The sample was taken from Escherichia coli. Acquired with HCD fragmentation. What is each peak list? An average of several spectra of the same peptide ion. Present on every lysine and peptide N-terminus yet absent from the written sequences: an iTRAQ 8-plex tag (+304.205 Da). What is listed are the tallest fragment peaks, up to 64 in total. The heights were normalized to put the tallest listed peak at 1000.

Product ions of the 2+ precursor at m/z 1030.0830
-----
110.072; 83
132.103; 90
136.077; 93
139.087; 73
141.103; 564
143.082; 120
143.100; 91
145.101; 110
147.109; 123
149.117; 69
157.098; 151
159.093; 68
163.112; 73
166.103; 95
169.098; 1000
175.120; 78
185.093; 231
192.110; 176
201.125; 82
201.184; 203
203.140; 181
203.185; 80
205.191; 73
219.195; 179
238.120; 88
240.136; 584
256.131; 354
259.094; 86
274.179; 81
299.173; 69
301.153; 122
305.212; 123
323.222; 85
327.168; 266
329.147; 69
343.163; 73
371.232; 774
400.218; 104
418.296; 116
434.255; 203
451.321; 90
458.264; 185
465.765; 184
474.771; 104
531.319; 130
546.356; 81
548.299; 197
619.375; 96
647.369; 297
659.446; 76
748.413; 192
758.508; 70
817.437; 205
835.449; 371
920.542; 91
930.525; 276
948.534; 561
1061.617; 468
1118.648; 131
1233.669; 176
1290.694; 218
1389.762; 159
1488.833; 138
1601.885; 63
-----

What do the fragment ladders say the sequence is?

Precursor m/z 1030.0830, charge 2+, neutral mass 2058.151 Da.

y ions: C-terminus first, starting mass water plus a proton (19.018):
y1 132.103: +113.085 = L/I
y2 203.140: +71.037 = A
y3 274.179: +71.039 = A
y4 371.232: +97.053 = P
y5 458.264: +87.032 = S
Intact peptide (MH+) less the final y ion: 1600.89 = a stretch that the mass alone does not identify

Stepping through the b ions from the N-terminus, beginning from a proton (1.007):
b1 434.255: +433.248 = E with the terminal +304.21
b2 548.299: +114.044 = N
b3 647.369: +99.070 = V
b4 748.413: +101.044 = T
b5 835.449: +87.036 = S
b6 948.534: +113.085 = L/I
b7 1061.617: +113.083 = L/I
b8 1118.648: +57.031 = G
b9 1233.669: +115.021 = possibly D
b10 1290.694: +57.025 = G
b11 1389.762: +99.068 = V
b12 1488.833: +99.071 = V

b 1488.833 plus y 458.264 differs from the neutral mass plus two protons by 113.07 = L/I

These steps get as far as ENVTSLLG[115.021]GVVLSPAAL, leaving the gaps open. Each L may be isoleucine.

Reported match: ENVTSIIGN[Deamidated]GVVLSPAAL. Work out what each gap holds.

115.021 = N[Deamidated] (calculated 115.027)
The peptide's calculated mass is 2058.152 Da.

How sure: 99%
Marked peaks: int(PA) 169.098; y(4) 371.232; int(PAA) 240.136; int(PA-CO) 141.103; b(6) 948.534; b(7) 1061.617; b(5) 835.449; int(SPA) 256.131; b(3) 647.369; b(6)-H2O 930.525; int(SPAA) 327.168; int(SP) 185.093; b(10) 1290.694; b(5)-H2O 817.437; b(1) 434.255; b(2) 548.299; b(4) 748.413; y(5) 458.264; y(2) 203.140; b(9) 1233.669; b(11) 1389.762; int(GV) 157.098; b(12) 1488.833; b(8) 1118.648; cleaved tag 305.212; int(AA) 143.082; a(3) 619.375; a(6) 920.542; y(1) 132.103; int(SPA-H2O) 238.120; int(VT) 201.125; y(3) 274.179; int(IGN[Deamidated]G) 343.163; int(GN[Deamidated]GV) 329.147